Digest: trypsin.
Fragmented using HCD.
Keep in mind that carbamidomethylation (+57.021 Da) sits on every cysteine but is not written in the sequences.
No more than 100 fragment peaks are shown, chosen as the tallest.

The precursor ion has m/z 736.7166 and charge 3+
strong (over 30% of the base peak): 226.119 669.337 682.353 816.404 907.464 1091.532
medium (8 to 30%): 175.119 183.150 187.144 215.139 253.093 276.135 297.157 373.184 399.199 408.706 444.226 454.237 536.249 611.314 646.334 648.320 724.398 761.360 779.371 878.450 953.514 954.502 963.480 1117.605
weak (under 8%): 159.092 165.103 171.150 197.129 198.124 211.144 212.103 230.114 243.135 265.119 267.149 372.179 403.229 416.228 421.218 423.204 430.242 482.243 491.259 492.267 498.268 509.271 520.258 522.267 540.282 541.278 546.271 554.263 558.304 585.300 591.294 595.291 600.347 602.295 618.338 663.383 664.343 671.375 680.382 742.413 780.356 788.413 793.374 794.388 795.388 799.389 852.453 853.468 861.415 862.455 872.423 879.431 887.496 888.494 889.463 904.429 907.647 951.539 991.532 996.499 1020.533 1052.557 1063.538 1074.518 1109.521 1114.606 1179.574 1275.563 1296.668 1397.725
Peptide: FPQAPQFFQPIPQPSVHDK
Est. probability: 75%
Other contenders: PFQAPQFFQPIPQPSVHDK (prob. 20%)
Explained peaks (first sequence): 907.464 -> y8+ | 682.353 -> y6+ | 816.404 -> b7+ | 226.119 -> PQ internal | 1091.532 -> b9+ | 669.337 -> b6+ | 183.150 -> PI-CO internal | 399.199 -> y3+ | 1117.605 -> y10+ | 444.226 -> b4+ | 373.184 -> b3+ | 963.480 -> b8+ | 536.249 -> PSVHD internal | 276.135 -> QF internal | 297.157 -> PQA internal | 646.334 -> PQPSVH internal | 454.237 -> y8++ | 648.320 -> PQFFQ internal | 253.093 -> HD internal | 198.124 -> PQ-CO internal | 421.218 -> PSVH internal | 520.258 -> PQFF internal | 788.413 -> a7+ | 664.343 -> y6-H2O+ | 498.268 -> y4+ | 541.278 -> b5+ | 522.267 -> PQAPQ internal | 509.271 -> PQPSV internal | 211.144 -> PI internal | 416.228 -> a4+ | 423.204 -> QFF internal | 585.300 -> y5+ | 1063.538 -> a9+
Likely interfering peptide: LTGTLEGHTGWVTQIATYTR (3+), giving 175.119 -> y1+ | 215.139 -> b2+ | 540.282 -> y4+ | 611.314 -> y5+ | 724.398 -> y6+ | 852.453 -> y7+